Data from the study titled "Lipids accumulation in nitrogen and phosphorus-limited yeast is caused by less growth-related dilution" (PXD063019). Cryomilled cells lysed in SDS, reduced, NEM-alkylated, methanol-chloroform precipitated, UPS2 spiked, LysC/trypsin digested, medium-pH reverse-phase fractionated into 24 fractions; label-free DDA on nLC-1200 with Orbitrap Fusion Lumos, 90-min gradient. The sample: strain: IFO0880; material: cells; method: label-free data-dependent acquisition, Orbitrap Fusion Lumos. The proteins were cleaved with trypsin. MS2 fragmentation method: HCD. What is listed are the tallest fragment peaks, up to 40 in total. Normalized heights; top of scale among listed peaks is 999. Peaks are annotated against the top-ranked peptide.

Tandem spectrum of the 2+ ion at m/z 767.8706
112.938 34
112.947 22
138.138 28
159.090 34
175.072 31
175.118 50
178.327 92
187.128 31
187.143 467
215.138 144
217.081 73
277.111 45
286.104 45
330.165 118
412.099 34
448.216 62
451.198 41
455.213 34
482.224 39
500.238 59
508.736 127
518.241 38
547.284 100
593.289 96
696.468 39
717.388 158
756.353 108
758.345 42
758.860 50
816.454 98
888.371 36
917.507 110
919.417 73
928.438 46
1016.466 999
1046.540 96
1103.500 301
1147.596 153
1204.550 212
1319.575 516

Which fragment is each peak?
175.07 (a2), 175.12 (y1), 448.22 (y4), 547.28 (y5), 717.39 (y7), 758.86 (precursor-H2O^2+), 816.45 (y8), 917.51 (y9), 1046.54 (y10), 1147.60 (y11)

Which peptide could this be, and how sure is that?
SDGQTETVGIVSADR
Estimated confidence: 99%
Likely co-fragmented peptide: TLDTSPYYTTSER/2 at m/z 767.36, with 215.14 (b2), 330.17 (b3), 593.29 (y5), 756.35 (y6), 919.42 (y7), 1016.47 (y8), 1103.50 (y9), 1204.55 (y10), 1319.58 (y11)